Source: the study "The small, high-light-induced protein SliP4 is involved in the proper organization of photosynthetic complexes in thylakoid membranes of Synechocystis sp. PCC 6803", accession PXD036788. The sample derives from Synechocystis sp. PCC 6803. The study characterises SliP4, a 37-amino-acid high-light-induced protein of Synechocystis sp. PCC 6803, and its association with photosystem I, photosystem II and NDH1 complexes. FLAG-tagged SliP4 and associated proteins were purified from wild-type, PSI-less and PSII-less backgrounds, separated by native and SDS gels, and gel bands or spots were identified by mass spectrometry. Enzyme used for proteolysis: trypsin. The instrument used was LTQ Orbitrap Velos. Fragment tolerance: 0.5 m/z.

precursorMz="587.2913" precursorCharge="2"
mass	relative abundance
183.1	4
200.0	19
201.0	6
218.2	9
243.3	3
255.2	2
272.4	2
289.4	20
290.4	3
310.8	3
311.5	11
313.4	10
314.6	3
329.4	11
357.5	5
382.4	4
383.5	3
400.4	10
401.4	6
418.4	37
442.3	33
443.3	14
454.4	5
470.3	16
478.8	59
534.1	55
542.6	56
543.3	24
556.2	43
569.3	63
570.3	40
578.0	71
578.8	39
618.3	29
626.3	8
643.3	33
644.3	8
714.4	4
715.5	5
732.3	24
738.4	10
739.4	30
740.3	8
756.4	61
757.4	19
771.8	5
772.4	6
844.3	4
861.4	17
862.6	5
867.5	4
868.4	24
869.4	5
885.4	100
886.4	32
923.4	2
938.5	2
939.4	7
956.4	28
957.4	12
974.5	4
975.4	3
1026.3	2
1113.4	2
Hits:
#1 AQLENSLEAQA (confidence 99%)
Molecular formula: C48H80N14O20
Calculated mass: 1172.5673 Da
Intensity explained: 54%
Bond coverage: 8 of 10
Precursor neutral mass: 1172.568 Da
Peptide ends: one end was not made by the enzyme
Residues whose order the peaks leave open: A1-Q2, Q10-A11
Labelled peaks: 183.1 (b2-NH3), 200.0 (b2), 218.2 (y2), 442.3 (b4), 556.2 (b5), 578.0 (parent-H2O(2+)), 618.3 (y6), 626.3 (b6-NH3), 643.3 (b6), 644.3 (b6 13C), 714.4 (y7-H2O), 732.3 (y7), 738.4 (b7-H2O), 739.4 (b7-NH3), 740.3 (b7-NH3 13C), 756.4 (b7), 757.4 (b7 13C), 844.3 (y8-NH3), 861.4 (y8), 862.6 (y8 13C), 867.5 (b8-H2O), 868.4 (b8-NH3), 869.4 (b8-NH3 13C), 885.4 (b8), 886.4 (b8 13C), 938.5 (b9-H2O), 939.4 (b9-NH3), 956.4 (b9), 974.5 (y9), 975.4 (y9 13C)